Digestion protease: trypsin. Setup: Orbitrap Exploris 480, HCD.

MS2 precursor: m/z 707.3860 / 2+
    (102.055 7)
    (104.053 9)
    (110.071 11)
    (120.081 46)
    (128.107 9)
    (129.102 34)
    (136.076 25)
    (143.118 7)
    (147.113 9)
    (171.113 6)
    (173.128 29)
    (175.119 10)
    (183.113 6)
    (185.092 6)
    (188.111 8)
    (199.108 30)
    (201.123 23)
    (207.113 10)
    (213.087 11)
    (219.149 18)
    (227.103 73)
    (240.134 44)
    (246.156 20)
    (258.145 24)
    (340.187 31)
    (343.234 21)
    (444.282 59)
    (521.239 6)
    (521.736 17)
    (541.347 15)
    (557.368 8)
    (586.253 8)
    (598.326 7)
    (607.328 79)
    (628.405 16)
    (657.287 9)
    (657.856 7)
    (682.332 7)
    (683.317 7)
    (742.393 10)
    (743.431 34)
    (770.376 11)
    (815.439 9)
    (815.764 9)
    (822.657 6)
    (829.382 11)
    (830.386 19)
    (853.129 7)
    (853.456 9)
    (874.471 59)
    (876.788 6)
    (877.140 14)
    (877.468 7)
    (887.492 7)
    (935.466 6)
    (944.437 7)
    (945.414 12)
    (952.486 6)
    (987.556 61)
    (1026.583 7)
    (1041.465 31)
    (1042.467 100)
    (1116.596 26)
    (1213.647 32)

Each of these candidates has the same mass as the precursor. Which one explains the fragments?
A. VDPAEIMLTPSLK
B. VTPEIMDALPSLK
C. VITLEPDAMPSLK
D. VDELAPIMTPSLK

Selected: B, VTPEIMDALPSLK.

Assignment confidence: very strong
Ions assigned: 102.055: immonium E | 104.053: immonium M | 129.102: y1-H2O | 147.113: y1 | 173.128: a2 | 183.113: b2-H2O | 201.123: b2 | 340.187: internal PEI | 444.282: y4 | 557.368: y5 | 586.253: internal PEIMD | 598.326: y11-H2O(2+) | 607.328: y11(2+) | 628.405: y6 | 657.856: y12(2+) | 743.431: y7 | 874.471: y8 | 952.486: b9-H2O | 987.556: y9 | 1116.596: y10 | 1213.647: y11